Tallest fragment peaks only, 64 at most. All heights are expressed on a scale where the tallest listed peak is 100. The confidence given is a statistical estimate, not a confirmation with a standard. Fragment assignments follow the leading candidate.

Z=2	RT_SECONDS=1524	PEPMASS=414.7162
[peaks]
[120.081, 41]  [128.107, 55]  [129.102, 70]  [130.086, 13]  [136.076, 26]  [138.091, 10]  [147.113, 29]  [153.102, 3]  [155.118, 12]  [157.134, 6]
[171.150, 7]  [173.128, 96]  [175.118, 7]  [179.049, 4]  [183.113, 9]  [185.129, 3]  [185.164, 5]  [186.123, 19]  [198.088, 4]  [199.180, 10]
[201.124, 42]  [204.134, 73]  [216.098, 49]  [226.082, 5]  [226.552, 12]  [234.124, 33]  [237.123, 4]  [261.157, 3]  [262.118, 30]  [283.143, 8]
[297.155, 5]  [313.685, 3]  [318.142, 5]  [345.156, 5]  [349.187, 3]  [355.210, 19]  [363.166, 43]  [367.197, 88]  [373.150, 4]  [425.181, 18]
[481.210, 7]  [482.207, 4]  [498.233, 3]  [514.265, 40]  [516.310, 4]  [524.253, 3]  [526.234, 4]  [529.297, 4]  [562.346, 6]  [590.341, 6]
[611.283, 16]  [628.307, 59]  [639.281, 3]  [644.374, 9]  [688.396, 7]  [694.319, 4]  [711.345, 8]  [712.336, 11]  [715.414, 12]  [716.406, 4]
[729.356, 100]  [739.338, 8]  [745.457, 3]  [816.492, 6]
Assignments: 729.356 [y6]; 173.128 [a2]; 367.197 [y3]; 204.134 [y2]; 129.102 [y1-H2O]; 628.307 [y5]; 216.098 [int. TN]; 363.166 [int. TNF]; 201.124 [b2]; 120.081 [imm. F]; 514.265 [y4]; 234.124 [int. NF-CO]; 262.118 [int. NF]; 147.113 [y1]; 136.076 [imm. Y]; 186.123 [y2-H2O]; 425.181 [int. NFY]; 611.283 [y5-NH3]; 130.086 [y1-NH3]; 712.336 [y6-NH3]; 183.113 [b2-H2O]; 711.345 [y6-H2O]; 345.156 [int. TNF-H2O]; 297.155 [b3-H2O]; 198.088 [int. TN-H2O]; 482.207 [int. NFYG]; 349.187 [y3-H2O]
Leading candidate: VTNFYGK
Reliability: very high, 99%
Error: +0.1 ppm
Bonds covered: 6 of 6
Organism: Fervidobacterium pennivorans

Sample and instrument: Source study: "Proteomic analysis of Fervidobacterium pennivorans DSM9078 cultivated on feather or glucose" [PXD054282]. The sample under study is from Fervidobacterium pennivorans DSM 9078. Experimental condition: strain: DSM 9078; genome: CP003260. Proteins were subjected to digestion with trypsin. Acquisition was done on Orbitrap Exploris 480.